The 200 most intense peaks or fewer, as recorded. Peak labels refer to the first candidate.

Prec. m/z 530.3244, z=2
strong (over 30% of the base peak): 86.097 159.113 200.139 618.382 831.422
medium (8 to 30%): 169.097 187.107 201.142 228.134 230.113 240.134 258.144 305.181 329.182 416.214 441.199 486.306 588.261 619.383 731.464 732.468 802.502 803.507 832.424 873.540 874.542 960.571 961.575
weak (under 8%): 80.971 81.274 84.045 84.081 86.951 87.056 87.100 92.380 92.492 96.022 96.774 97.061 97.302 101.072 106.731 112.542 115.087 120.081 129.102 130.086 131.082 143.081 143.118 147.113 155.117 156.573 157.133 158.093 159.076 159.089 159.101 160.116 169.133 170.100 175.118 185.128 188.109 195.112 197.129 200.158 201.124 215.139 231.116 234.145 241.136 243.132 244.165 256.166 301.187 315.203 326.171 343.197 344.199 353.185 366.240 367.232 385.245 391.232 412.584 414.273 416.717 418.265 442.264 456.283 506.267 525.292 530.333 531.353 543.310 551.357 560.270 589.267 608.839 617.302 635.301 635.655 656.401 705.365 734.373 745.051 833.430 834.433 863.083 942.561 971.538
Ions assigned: 84.081 immonium K-NH3, 86.097 immonium L/I, 87.100 immonium L/I 13C, 115.087 int. AA-CO, 129.102 y(1)-H2O, 130.086 y(1)-NH3, 131.082 int. SA-CO, 143.081 int. AA, 147.113 y(1), 157.133 int. AI-CO, 159.076 int. SA, 159.113 a(2), 160.116 a(2) 13C, 169.097 b(2)-H2O, 170.100 b(2)-H2O 13C, 185.128 int. AI, 187.107 b(2), 188.109 b(2) 13C, 201.124 int. IS, 230.113 int. SAA, 231.116 int. SAA 13C, 234.145 y(2), 240.134 b(3)-H2O, 241.136 b(3)-H2O 13C, 256.166 int. AAI, 258.144 b(3), 301.187 a(4), 305.181 y(3), 329.182 b(4), 343.197 int. SAAI, 344.199 int. SAAI 13C, 366.240 y(7)(2+), 385.245 int. AISL, 414.273 a(5), 418.265 y(4), 442.264 b(5), 618.382 y(6), 619.383 y(6) 13C, 731.464 y(7), 732.468 y(7) 13C, 802.502 y(8), 803.507 y(8) 13C, 873.540 y(9), 874.542 y(9) 13C, 942.561 y(10)-H2O, 960.571 y(10), 961.575 y(10) 13C
Peptide call: VSAAISLIASK
Conf.: very strong
Molecular formula: C47H86N12O15
Theoretical neutral mass: 1058.6336 Da
Intensity explained: 54%
Bonds covered: 9 of 10
Observed mass: 1058.634 Da
Termini: one end was not made by the enzyme

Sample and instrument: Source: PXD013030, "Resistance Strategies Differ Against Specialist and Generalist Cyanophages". Sample details: organism: Synechococcus; treatment: cyanophage infection. Digestion: trypsin. Spectra from Q Exactive, fragmentation method HCD.